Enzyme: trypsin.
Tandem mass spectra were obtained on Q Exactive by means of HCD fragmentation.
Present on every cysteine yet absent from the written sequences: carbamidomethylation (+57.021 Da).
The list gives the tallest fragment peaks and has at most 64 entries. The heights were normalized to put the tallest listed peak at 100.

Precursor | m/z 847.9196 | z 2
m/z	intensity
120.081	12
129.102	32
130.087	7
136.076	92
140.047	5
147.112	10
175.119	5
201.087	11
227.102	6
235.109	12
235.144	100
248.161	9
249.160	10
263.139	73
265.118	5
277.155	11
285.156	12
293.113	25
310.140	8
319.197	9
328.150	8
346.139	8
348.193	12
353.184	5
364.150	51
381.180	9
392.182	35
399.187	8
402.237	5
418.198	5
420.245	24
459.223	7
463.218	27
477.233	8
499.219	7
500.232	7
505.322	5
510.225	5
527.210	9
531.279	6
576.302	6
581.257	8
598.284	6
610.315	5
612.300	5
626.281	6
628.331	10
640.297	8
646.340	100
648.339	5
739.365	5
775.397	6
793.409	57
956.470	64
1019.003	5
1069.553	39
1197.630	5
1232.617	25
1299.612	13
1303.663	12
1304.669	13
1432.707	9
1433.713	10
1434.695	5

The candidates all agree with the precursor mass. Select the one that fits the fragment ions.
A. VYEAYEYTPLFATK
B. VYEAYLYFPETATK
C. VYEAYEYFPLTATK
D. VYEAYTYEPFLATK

B
Matched b and y ion counts: 11 for A, 16 for B, 12 for C and 11 for D.

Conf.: almost certain, 99%
Interpreted peaks: 147.112 -> y1, 248.161 -> y2, 319.197 -> y3, 420.245 -> y4, 646.340 -> y6, 793.409 -> y7, 956.470 -> y8, 1069.553 -> y9, 1232.617 -> y10, 1303.663 -> y11, 1432.707 -> y12, 263.139 -> b2, 392.182 -> b3, 463.218 -> b4, 626.281 -> b5, 739.365 -> b6, 129.102 -> y1-H2O, 130.087 -> y1-NH3, 402.237 -> y4-H2O, 531.279 -> y5-H2O, 628.331 -> y6-H2O, 775.397 -> y7-H2O, 235.144 -> a2, 598.284 -> a5, 201.087 -> internal EA, 227.102 -> internal PE, 235.109 -> internal AY, 249.160 -> internal YL-CO, 265.118 -> internal YE-CO, 277.155 -> internal YL, 293.113 -> internal YE, 310.140 -> internal PET-H2O, 328.150 -> internal PET, 346.139 -> internal YEA-H2O, 348.193 -> internal AYL, 364.150 -> internal YEA, 399.187 -> internal PETA, 477.233 -> internal EAYL, 500.232 -> internal PETAT, 527.210 -> internal YEAY, 120.081 -> immonium F, 136.076 -> immonium Y, 1304.669 -> y11 M+1, 1433.713 -> y12 M+1